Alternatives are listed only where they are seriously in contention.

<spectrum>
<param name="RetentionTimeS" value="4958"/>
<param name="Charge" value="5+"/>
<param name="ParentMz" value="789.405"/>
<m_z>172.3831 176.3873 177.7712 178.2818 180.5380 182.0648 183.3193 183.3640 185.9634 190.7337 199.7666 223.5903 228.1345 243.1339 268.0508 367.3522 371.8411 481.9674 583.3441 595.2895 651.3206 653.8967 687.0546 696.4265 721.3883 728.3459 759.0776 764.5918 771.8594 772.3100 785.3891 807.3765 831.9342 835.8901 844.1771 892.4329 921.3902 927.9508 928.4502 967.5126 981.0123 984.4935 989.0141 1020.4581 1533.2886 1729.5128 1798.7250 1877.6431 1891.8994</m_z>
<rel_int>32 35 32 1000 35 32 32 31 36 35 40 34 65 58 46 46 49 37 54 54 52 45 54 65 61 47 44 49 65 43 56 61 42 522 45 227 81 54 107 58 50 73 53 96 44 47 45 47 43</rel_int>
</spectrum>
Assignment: GAVLELISTEQKYETAIEIALGASAQHVVTDDEQSAR
Reliability: 90%
Chemical formula: C169H276N46O62
Share of listed intensity explained: 40%
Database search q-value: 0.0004
Protein: Chromosome partition protein Smc (smc, P51834)
Protein positions: 522-558
Organism: Bacillus subtilis
Peak annotations:
* 835.89 = y16^2+
* 892.43 = y17^2+
* 928.45 = y18^2+ iso1
* 1020.46 = y9
* 921.39 = y8
* 984.49 = y19^2+
* 228.13 = b3
* 696.43 = b7
* 771.86 = y14^2+
* 807.38 = y15^2+
* 583.34 = b6
* 927.95 = y18^2+
* 595.29 = y17^3+
* 728.35 = y13^2+
* 831.93 = b15^2+

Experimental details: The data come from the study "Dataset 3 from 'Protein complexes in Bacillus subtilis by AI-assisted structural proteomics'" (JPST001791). The specimen is from Bacillus subtilis subsp. subtilis str. 168. Recorded for this sample: strain: 168; material: cells, soluble proteome; treatment: in-cell crosslinking with DSSO; extract: crosslinked peptides enriched by cation exchange and size exclusion chromatography. The protease used was trypsin. The mass spectrometer used for acquisition was Orbitrap Fusion Lumos.